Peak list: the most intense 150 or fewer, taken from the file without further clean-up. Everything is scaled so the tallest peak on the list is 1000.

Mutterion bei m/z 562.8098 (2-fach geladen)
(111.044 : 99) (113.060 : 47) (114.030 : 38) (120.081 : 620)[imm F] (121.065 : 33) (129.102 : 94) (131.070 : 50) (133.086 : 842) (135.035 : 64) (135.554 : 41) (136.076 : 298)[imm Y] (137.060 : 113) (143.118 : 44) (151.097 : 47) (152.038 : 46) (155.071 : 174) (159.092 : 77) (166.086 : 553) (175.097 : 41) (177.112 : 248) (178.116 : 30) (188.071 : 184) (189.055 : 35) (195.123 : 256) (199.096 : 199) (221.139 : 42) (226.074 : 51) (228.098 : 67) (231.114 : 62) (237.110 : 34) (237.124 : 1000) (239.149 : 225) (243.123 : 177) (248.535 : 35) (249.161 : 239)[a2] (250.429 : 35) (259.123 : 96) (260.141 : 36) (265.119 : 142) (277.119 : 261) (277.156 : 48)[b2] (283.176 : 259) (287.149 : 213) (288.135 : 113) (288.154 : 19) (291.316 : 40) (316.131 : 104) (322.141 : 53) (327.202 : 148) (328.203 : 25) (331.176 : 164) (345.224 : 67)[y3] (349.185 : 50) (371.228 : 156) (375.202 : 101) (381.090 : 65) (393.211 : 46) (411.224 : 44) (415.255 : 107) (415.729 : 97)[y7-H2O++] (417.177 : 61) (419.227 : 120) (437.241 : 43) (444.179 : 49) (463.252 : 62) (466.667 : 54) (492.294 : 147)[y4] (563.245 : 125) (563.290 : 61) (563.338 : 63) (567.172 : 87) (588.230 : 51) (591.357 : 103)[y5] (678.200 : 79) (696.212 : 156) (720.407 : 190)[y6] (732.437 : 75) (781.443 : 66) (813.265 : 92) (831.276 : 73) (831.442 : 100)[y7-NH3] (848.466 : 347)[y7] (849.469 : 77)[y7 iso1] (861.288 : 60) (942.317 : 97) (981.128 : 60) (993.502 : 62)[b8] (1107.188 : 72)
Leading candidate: LYQEVFGRL [0.99]
Modifications: none
Calculated mass: 1123.6026 Da
Precursor error: +2.2 ppm
Share of listed intensity explained: 21%
Bonds covered: 6 of 8
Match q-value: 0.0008
Protein's organism: Homo sapiens
Measured neutral mass: 1123.605 Da
Order not shown by the fragments: L1-Y2, G7-R8

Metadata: Sample origin: Homo sapiens. The sample: material: primary tumor tissue (colon); clinical group: mucinous adenocarcinoma; extract: HLA class I peptides (W6/32 immunoprecipitation). No protease digestion was performed before the peptides were measured. The experiment used Orbitrap Ascend as its mass spectrometer.